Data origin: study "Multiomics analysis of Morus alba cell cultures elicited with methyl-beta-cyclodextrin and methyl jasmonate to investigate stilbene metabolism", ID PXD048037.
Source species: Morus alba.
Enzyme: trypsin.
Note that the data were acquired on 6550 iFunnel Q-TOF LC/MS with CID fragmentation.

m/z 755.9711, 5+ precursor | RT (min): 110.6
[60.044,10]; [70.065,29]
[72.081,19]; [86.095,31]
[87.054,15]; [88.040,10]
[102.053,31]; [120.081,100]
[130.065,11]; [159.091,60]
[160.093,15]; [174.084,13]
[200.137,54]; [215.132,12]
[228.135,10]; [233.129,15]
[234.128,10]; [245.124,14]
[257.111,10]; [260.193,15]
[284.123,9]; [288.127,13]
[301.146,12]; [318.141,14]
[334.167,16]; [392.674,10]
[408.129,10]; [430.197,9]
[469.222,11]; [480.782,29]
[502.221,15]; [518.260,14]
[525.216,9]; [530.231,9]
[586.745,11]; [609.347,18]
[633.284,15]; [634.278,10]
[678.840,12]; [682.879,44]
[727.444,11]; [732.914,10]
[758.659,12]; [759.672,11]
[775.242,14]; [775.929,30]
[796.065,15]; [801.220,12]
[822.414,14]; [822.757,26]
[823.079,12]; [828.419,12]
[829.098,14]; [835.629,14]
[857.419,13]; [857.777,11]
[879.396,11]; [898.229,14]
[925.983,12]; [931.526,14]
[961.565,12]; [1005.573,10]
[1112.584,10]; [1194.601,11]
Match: NIQTC(+57.02)LEEAFSPYGISDWNSVFWAPHPGGAAIIK (90%)
Theoretical neutral mass: 3774.8141 Da | Explained intensity: 56% | Bonds covered: 10 of 33 | From protein: Stilbene synthase 4 (STS4, A0A1B2LQU7) | Observed mass: 3774.819 Da
Annotated peaks: 120.081 is F immonium | 159.091 is W immonium | 200.137 is a2 | 682.879 is y13^2+ | 86.095 is L/I immonium | 102.053 is E immonium | 775.929 is y15^2+ | 480.782 is y10^2+ | 70.065 is P immonium | 72.081 is V immonium | 609.347 is y12^2+ | 260.193 is y2 | 160.093 is W immonium 13C | 796.065 is y22^3+ | 633.284 is PYGISD internal | 87.054 is a1 | 518.260 is PYGIS internal | 318.141 is PYG internal | 857.419 is y24^3+ | 828.419 is y23^3+ | 925.983 is y17^2+ | 228.135 is b2 | 88.040 is D immonium | 60.044 is S immonium